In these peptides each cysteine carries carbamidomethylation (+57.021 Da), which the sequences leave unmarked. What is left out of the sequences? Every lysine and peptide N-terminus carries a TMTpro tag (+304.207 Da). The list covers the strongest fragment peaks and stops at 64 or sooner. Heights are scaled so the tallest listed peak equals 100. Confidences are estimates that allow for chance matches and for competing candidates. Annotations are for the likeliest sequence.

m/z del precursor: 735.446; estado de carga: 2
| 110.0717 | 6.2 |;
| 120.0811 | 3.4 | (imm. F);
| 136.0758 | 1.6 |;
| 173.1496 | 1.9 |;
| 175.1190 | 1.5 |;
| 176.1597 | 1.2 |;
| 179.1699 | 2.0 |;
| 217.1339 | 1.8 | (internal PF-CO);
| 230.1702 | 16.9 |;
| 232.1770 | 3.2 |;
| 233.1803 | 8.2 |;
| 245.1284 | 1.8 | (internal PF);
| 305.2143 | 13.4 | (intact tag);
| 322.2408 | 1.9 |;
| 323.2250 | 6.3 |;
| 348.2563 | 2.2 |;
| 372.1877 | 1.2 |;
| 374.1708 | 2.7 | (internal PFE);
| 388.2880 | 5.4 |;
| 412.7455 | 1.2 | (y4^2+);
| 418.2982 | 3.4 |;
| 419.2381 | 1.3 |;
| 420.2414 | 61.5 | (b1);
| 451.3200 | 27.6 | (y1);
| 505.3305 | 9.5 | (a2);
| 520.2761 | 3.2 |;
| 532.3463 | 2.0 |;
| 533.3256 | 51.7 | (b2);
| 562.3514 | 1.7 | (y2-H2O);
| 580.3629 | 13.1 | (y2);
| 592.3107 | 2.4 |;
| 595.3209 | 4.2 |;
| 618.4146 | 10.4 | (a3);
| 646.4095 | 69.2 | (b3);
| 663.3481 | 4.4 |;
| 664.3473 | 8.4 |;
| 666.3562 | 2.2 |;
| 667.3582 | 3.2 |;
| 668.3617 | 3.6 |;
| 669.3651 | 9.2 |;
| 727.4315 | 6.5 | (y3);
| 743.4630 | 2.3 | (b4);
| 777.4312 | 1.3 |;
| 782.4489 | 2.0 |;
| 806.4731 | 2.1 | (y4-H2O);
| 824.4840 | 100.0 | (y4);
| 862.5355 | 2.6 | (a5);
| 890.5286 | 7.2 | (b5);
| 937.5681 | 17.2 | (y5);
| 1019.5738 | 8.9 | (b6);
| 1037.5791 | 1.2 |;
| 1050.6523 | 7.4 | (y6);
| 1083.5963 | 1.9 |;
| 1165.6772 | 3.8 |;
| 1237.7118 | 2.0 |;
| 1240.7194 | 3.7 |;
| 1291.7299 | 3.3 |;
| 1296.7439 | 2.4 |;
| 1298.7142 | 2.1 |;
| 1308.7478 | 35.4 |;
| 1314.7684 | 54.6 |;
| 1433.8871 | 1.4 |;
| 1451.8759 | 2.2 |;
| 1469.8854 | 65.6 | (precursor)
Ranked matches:
  DILPFEK (prob. 99%)
PTMs: only the fixed ones
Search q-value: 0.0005
Source protein: SAFB-like transcription modulator isoform X2 (SLTM, A0A9F2NAY0)
Organism: Python bivittatus
Neutral mass: 1468.877 Da
Order taken from the database: none

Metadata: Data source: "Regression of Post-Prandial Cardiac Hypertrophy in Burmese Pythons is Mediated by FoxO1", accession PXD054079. The biological material was derived from Python bivittatus. Conditions of this sample: material: heart ventricle tissue; mixed: pooled feeding timepoints (TMT multiplex). Enzyme used for proteolysis: trypsin. Tandem mass spectra were obtained on Q Exactive HF-X. Processing: isotope clusters collapsed and converted to charge 1; other peaks left as measured.